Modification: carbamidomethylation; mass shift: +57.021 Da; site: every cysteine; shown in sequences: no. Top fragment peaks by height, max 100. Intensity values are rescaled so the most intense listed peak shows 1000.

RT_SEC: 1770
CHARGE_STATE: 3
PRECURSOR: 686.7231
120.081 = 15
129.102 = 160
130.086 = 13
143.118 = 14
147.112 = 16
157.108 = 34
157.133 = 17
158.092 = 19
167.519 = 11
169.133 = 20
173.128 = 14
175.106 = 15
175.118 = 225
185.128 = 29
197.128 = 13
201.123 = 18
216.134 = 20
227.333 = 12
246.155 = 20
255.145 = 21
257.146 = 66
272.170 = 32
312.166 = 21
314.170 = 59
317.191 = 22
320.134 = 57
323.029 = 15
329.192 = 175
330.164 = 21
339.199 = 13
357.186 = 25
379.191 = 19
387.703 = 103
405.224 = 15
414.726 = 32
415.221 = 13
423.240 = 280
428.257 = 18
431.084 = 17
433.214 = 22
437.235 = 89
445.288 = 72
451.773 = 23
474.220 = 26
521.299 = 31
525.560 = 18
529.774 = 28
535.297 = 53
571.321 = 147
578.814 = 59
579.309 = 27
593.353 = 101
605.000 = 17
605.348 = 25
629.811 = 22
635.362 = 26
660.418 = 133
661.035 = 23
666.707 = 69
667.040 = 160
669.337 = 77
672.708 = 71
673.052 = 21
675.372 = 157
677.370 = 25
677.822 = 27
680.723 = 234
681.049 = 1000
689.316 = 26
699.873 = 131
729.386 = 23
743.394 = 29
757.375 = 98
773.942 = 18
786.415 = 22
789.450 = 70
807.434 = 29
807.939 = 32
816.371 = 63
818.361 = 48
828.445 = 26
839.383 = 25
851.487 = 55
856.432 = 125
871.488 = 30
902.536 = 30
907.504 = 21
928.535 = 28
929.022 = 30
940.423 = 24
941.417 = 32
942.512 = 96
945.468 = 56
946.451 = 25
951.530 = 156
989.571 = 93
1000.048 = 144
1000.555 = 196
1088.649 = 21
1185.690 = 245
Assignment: RAERFNVPVSLESKKAAR 99%
Calculated monoisotopic mass: 2057.1494 Da
From protein: SAP domain-containing ribonucleoprotein (SARNP, P82979)
Location: 106-123
Taxon: Homo sapiens
Measured neutral mass: 2057.147 Da
Annotation: 681.05: precursor-NH3+++, 1185.69: y11, 680.72: precursor-H2O+++, 175.12: y1, 329.19: a3, 951.53: y17++, 660.42: y6, 699.87: b12++, 856.43: b7-NH3, 387.70: b6++, 593.35: y11++, 757.38: b6-NH3, 942.51: b17++, 989.57: y9, 437.24: b7++, 445.29: y4, 789.45: y7, 257.15: b4++, 578.81: b10++, 851.49: y15++, 535.30: b9++, 157.11: y1-H2O, 807.94: b14++ iso1, 871.49: b15++, 902.54: y8, 807.43: b14++, 743.39: b13++, 635.36: b11++, 357.19: b3, 451.77: y8++, 317.19: y3, 433.21: internal-ERF, 330.16: internal-SLE, 907.50: y16-NH3++, 1088.65: y10, 169.13: internal-VP-CO, 216.13: internal-SK, 246.16: y2, 158.09: y1-NH3, 379.19: b6-NH3++, 201.12: internal-SL, 428.26: y4-NH3, 120.08: immonium F, 173.13: internal-SL-CO, 197.13: internal-VP

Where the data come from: The sample comes from Homo sapiens. Protein digestion was performed with trypsin. Fragmentation type: HCD.